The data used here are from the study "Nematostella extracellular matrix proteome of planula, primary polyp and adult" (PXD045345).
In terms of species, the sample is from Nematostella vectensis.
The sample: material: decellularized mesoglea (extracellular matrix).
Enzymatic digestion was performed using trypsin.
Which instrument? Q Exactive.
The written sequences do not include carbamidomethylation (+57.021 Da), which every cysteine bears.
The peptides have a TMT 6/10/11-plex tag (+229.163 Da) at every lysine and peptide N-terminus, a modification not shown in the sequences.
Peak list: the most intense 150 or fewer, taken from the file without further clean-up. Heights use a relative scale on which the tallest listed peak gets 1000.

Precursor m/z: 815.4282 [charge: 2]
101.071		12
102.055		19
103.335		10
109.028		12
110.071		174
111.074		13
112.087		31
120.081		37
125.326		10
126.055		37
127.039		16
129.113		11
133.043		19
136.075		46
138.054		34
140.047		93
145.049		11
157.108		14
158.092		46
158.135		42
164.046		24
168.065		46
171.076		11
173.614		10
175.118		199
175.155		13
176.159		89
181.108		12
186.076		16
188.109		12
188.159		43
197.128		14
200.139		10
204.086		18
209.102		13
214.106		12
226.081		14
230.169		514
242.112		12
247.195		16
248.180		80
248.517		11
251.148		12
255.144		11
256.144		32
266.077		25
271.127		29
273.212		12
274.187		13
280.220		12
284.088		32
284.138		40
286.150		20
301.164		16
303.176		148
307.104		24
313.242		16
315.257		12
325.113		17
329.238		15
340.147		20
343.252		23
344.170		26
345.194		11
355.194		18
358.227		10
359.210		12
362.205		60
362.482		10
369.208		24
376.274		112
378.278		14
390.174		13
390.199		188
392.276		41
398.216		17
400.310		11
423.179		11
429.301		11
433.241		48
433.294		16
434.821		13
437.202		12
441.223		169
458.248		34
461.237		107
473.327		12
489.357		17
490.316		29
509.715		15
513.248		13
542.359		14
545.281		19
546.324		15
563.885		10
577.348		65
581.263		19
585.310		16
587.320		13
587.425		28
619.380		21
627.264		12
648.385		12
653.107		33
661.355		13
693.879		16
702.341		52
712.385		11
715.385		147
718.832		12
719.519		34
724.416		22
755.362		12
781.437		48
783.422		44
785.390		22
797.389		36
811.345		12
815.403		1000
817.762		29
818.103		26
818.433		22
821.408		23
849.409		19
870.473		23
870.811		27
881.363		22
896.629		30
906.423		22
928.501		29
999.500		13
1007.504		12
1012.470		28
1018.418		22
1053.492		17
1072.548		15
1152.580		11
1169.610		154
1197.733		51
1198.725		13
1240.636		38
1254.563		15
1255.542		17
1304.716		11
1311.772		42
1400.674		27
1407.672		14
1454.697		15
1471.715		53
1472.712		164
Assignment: CAPGSFGFSNK (high, 99%)
PTMs: only the fixed ones; Formula: C67[13C]8H114N16[15N]2O20S; Theoretical neutral mass: 1628.8387 Da; Intensity explained: 27%; Protein match: Laminin subunit beta-1 (NEMVEDRAFT_v1g187372, A7S9X8); Protein positions: 789-799; Residues whose order the peaks leave open: G4-S5
Fragment matches:
376.274,y1+
490.316,y2+
577.348,y3+
724.416,y4+
781.437,y5+
928.501,y6+
1072.548,y8+
1169.610,y9+
585.310,y9++
1240.636,y10+
390.199,b1+
461.237,b2+
702.341,b5+
849.409,b6+
906.423,b7+
1053.492,b8+
1254.563,b10+
1152.580,y9-NH3+
362.205,a1+
433.241,a2+
821.408,a6+
242.112,int. PGS
120.081,Imm-F
133.043,Imm-C(cam)
230.169,tag ion